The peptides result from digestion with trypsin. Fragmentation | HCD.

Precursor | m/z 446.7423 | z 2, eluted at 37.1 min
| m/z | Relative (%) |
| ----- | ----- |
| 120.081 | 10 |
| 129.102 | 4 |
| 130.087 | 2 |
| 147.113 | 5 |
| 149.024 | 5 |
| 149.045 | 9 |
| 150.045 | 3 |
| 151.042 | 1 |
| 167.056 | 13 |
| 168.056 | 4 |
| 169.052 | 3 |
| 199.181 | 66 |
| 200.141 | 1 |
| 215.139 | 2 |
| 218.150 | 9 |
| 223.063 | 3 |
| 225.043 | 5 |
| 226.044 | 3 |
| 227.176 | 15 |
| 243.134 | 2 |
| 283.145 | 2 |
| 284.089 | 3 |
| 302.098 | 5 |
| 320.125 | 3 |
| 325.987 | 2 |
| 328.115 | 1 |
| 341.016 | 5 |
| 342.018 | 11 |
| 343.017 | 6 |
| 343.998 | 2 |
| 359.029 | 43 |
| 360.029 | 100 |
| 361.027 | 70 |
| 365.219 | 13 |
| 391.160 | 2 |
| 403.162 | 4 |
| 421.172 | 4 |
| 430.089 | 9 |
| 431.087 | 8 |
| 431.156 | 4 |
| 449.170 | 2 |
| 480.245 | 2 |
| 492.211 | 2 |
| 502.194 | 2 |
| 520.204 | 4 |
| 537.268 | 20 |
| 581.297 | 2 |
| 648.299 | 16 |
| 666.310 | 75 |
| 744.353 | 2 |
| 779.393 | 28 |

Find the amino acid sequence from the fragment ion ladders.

With m/z 446.7423 and charge 2+, the precursor has a neutral mass of 891.470 Da.

y ions in order from the C-terminus, measured from water plus a proton (19.018):
y1 147.113: +128.095 = K
y2 218.150: +71.037 = A
y3 365.219: +147.069 = F
y4 480.245: +115.026 = a mass that would fit D
y5 537.268: +57.023 = G
y6 666.310: +129.042 = E
y7 779.393: +113.083 = L/I
The whole peptide (MH+) lies 113.08 above the last y ion, matching L/I

What the steps support is LLEG<gap 115.026>FAK; they leave the rest open. Each L may be isoleucine.

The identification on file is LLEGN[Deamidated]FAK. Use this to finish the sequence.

The gap of 115.026 is N[Deamidated], calculated 115.027.
The whole peptide comes to 891.470 Da, against 891.470 measured.

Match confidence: firm
Peak assignments:
- 147.113: y1 +K
- 218.150: y2 +A
- 365.219: y3 +F
- 480.245: y4 +N[Deamidated]
- 537.268: y5 +G
- 666.310: y6 +E
- 779.393: y7 +L
- 227.176: b2 +LL
- 129.102: y1-H2O
- 130.087: y1-NH3
- 200.141: y2-H2O
- 648.299: y6-H2O
- 199.181: a2
- 215.139: int LE-CO
- 243.134: int LE
- 284.089: int EGN[Deamidated]-H2O
- 302.098: int EGN[Deamidated]
- 320.125: int GN[Deamidated]F
- 391.160: int GN[Deamidated]FA
- 449.170: int EGN[Deamidated]F
- 120.081: imm. F